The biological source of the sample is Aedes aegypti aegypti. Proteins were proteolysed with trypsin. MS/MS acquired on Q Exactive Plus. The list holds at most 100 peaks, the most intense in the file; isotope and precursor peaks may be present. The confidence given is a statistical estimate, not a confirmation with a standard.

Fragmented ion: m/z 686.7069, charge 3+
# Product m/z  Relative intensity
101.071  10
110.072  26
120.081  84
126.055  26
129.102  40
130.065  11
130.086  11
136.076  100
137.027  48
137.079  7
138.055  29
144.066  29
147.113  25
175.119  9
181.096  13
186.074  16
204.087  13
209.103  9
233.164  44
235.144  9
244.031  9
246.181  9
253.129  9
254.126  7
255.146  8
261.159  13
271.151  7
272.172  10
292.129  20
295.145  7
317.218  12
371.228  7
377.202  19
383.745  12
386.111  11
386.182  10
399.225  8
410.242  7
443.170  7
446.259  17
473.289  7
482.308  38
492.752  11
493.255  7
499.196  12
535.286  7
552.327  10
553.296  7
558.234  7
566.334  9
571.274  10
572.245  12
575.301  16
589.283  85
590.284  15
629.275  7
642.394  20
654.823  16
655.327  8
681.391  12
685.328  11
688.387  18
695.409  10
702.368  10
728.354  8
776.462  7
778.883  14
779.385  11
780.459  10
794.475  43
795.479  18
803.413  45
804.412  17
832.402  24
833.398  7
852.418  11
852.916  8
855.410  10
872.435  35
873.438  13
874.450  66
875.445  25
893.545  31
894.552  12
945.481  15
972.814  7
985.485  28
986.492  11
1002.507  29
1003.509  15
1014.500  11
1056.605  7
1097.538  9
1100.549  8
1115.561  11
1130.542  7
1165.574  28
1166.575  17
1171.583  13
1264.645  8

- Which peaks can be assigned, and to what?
  147.113 y1
246.181 y2
317.218 y3
446.259 y4
575.301 y5
688.387 y6
803.413 y7
874.450 y8
1002.507 y9
1165.574 y10
1264.645 y11
371.228 b3
695.409 b7
794.475 b8
893.545 b9
1056.605 b10
129.102 y1-H2O
130.086 y1-NH3
985.485 y9-NH3
492.752 y9-H2O^2
776.462 b8-H2O
101.071 Imm-Q
136.076 Imm-Y
137.079 Imm-Y+i
493.255 y9-H2O^2+i
795.479 b8+i
804.412 y7+i
894.552 b9+i
986.492 y9-NH3+i
1003.509 y9+i
1166.575 y10+i

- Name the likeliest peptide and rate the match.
  IKELGPGVVYQADLEEAVK
P(correct): 99%

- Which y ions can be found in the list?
  y1, y2, y3, y4, y5, y6, y7, y8, y9, y10 and y11.